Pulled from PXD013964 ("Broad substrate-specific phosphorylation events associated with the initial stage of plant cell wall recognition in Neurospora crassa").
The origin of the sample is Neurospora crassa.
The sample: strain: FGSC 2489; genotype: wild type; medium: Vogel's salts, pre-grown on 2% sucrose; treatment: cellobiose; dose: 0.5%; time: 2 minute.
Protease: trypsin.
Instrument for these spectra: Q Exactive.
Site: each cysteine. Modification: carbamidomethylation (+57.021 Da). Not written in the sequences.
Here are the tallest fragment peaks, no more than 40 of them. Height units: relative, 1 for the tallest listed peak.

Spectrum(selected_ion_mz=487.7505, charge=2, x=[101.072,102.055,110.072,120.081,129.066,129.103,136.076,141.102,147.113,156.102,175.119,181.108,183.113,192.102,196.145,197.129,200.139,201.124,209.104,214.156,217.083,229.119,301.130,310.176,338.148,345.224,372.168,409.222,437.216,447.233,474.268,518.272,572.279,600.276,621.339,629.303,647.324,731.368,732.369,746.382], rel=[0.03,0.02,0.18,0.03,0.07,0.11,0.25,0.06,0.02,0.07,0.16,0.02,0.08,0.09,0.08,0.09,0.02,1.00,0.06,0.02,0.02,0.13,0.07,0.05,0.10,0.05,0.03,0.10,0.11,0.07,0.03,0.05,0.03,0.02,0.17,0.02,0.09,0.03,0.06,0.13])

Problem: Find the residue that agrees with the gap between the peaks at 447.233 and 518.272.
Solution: A gap of 71.039 fits alanine (A), residue mass 71.037.

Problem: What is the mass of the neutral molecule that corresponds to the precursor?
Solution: Computed: 973.486 Da. Method: (m/z − 1.00728) × 2.

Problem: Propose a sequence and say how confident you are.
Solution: {"DIVEAHYK": "99%"}

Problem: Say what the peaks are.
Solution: imm E 102.055; imm H 110.072; y1-H2O+ 129.103; imm Y 136.076; y1+ 147.113; AH-CO internal 181.108; a2+ 201.124; AH internal 209.104; b2+ 229.119; HY internal 301.130; y2+ 310.176; EAH internal 338.148; AHY internal 372.168; VEAH internal 437.216; y3+ 447.233; y4+ 518.272; y5-H2O+ 629.303; y6+ 746.382